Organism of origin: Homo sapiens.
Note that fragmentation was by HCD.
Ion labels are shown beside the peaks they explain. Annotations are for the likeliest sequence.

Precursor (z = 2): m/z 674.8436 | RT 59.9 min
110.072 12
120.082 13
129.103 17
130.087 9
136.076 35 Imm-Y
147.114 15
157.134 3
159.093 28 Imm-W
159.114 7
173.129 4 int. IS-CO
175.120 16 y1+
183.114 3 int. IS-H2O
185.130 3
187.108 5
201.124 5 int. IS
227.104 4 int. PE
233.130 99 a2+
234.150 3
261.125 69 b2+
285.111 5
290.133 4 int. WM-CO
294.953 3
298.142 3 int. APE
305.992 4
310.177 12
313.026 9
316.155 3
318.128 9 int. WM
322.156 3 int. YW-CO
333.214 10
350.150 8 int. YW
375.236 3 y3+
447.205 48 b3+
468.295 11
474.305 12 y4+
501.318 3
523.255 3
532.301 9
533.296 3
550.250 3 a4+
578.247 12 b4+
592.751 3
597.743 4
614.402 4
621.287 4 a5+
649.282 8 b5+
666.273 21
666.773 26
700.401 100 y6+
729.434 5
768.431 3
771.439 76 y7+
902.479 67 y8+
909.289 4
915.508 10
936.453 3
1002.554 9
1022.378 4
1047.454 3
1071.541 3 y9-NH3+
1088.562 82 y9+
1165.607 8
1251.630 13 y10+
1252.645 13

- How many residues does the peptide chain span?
  Residue count: 11.

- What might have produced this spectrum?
  - PYWMAPEVISR (confident)